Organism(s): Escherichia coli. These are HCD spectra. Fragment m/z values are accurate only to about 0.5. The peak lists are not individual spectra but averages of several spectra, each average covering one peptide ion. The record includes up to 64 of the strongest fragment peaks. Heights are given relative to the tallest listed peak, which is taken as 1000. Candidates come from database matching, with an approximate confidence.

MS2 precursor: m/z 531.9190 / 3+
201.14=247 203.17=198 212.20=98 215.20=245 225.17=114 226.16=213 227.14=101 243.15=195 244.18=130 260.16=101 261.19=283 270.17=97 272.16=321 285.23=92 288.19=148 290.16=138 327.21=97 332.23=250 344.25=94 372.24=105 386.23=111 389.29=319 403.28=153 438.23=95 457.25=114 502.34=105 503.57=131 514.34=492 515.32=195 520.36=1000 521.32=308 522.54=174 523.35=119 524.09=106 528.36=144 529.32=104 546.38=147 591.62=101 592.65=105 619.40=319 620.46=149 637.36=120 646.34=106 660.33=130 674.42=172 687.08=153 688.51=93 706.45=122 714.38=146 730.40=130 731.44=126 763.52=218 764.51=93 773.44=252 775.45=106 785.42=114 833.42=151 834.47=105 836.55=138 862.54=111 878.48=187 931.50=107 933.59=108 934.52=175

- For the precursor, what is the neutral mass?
  Subtract 1.00728 from the m/z and multiply the result by 3: 1592.735 Da.

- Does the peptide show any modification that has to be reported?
  Nope.

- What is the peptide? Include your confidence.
  LEGESAEDGSVMTLR (prob. 99%)

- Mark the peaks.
  215.20 a2
225.17 b2-H2O
243.15 b2
272.16 a3
288.19 y2
372.24 y3-NH3
389.29 y3
502.34 y4-H2O
520.36 y4
521.32 y4 iso1
619.40 y5
620.46 y5 iso1
706.45 y6
763.52 y7
764.51 y7 iso1
878.48 y8

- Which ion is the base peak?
  The peak at m/z 520.36 belongs to y4, i.e. the last 4 residues (MTLR), charge 1+.

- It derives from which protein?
  Uncharacterized protein YbjD (ybjD, P75828), residues 114 to 128.